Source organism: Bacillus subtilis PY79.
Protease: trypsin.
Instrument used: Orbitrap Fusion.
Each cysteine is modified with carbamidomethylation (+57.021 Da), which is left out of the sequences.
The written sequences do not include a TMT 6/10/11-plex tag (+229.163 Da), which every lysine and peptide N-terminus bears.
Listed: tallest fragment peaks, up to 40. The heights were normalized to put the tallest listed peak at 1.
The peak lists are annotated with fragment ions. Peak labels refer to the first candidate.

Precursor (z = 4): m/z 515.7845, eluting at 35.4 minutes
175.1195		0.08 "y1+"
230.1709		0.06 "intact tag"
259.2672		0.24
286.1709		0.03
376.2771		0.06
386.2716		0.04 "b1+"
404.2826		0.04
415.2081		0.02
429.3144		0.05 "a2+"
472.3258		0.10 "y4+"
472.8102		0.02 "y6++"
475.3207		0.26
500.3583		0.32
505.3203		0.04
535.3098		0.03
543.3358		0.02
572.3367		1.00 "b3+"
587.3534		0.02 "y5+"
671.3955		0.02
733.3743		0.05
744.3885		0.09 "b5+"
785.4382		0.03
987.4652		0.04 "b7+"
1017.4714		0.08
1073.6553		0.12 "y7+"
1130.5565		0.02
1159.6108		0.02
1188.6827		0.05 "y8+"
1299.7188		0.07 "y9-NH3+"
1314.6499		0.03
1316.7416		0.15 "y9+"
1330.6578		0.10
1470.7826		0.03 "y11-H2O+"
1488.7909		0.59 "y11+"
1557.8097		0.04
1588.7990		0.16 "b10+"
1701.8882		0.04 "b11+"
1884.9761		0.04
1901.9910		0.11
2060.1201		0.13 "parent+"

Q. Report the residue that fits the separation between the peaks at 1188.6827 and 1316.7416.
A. The step is 128.0589; glutamine (Q) has residue mass 128.0586 and matches it.

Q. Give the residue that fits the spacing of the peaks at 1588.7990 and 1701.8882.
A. The gap is 113.0892, which matches leucine or isoleucine (L/I), residue mass 113.0841.

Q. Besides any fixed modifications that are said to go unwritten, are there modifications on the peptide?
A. Yes, the peptide carries deamidation on N3.

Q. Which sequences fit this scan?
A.
#1 RAN[Deamidated]GDQDEKDLLAR: 98%

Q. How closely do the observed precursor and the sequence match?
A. Expected m/z 515.7839; deviation +1.2 ppm.

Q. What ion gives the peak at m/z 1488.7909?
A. m/z 1488.7909 is due to y11+, that is, the last 11 residues (GDQDEKDLLAR), charge 1+.